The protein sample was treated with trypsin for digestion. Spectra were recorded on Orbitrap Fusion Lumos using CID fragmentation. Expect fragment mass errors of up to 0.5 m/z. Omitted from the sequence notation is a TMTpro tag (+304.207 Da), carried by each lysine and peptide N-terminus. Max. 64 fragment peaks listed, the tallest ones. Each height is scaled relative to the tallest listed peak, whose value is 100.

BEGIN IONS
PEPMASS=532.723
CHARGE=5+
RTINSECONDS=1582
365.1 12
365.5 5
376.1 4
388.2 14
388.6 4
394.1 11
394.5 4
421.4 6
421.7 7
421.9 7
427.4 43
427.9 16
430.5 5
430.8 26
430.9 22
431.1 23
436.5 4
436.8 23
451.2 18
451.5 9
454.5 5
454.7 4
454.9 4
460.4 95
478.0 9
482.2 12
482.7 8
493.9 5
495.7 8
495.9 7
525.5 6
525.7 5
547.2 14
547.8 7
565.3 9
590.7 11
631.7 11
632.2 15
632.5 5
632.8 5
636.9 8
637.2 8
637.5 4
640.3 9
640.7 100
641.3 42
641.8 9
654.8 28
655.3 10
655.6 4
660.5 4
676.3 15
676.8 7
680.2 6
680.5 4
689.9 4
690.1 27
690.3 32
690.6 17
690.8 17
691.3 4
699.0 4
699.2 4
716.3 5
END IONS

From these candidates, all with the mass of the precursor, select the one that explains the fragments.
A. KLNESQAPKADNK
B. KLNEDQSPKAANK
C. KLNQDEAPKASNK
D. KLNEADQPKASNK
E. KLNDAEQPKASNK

Choose A, KLNESQAPKADNK. Ion types: b and y; matched: 17 for A, 7 for B, 6 for C, 8 for D and 7 for E.

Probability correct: 98%
Peak labels:
  451.2 y(1)
  565.3 y(2)
  640.7 y(6)²⁺
  680.5 y(3)
  690.3 b(7)²⁺